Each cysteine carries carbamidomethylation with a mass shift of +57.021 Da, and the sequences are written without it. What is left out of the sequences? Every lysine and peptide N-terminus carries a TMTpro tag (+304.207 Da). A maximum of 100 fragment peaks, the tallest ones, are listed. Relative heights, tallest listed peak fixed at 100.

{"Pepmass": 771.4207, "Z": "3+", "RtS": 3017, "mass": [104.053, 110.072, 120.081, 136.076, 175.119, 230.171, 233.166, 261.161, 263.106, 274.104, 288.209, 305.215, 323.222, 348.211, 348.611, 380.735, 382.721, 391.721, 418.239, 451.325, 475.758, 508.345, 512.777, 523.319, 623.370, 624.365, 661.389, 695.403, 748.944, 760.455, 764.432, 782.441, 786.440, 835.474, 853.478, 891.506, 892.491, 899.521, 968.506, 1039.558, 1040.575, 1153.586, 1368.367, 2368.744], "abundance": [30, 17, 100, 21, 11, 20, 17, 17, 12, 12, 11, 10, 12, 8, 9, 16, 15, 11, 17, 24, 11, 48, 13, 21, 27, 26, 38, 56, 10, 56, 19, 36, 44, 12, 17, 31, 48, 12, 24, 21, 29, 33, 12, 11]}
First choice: FATASADGQIFIYDGK
How sure: near certain, 99%
PTMs: only the fixed ones | Molecular formula: C94[13C]14H164N20[15N]4O31 | Precursor mass error: +2.5 ppm | Explained intensity: 55% | Bonds covered: 12 of 15 | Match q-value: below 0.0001 | Organism: Mus musculus
What each peak is: y1 = 451.325, y2 = 508.345, y3 = 623.370, y4 = 786.440, y5 = 899.521, b2 = 523.319, b3 = 624.365, b4 = 695.403, b5 = 782.441, b6 = 853.478, b7 = 968.506, b9 = 1153.586, b5-18 = 764.432, b6-18 = 835.474, int(IF-28) = 233.166, int(IF) = 261.161, int(SAD) = 274.104, immonium F = 120.081, immonium Y = 136.076, whole tag = 305.215

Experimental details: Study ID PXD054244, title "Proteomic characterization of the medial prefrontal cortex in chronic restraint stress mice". The sample was obtained from Mus musculus. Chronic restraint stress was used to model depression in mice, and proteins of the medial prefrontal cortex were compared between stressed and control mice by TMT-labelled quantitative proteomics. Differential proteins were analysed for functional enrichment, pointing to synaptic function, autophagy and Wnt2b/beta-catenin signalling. Sample conditions: material: medial prefrontal cortex. The digesting enzyme was trypsin. Analysis was carried out on Orbitrap Fusion Lumos.